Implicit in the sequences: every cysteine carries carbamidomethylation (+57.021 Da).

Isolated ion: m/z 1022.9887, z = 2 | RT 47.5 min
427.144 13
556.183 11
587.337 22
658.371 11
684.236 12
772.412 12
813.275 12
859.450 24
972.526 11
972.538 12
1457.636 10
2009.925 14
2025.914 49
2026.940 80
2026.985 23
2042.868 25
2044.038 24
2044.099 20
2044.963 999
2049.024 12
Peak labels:
587.337 y5
658.371 y6
772.412 y7
859.450 y8
972.526 y9
427.144 b3
556.183 b4
684.236 b6
813.275 b7
2044.963 precursor
Putative peptide: CHEEGAEFILSNAPIAMR
Probability: 0.90
Elemental formula: C87H137N25O28S2 | Calculated monoisotopic mass: 2043.9506 Da | Explained intensity: 81% | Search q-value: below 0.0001 | Protein: Enoyl-[acyl-carrier-protein] reductase [NADH] (D1631_10210, A0A3M7LEK4) | Residues: 30-47 | Organism: Chryseobacterium nematophagum | Order taken from the database: C1-E3, G5-A6, F8-I9, P14-R18

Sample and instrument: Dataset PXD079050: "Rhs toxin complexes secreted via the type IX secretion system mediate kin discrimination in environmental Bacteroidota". The sample was sourced from Chryseobacterium nematophagum. Conditions of this sample: material: culture supernatant (secreted proteins); time: overnight culture; extract: TCA precipitation. The proteins were cleaved with trypsin. What were the spectra measured on? timsTOF HT.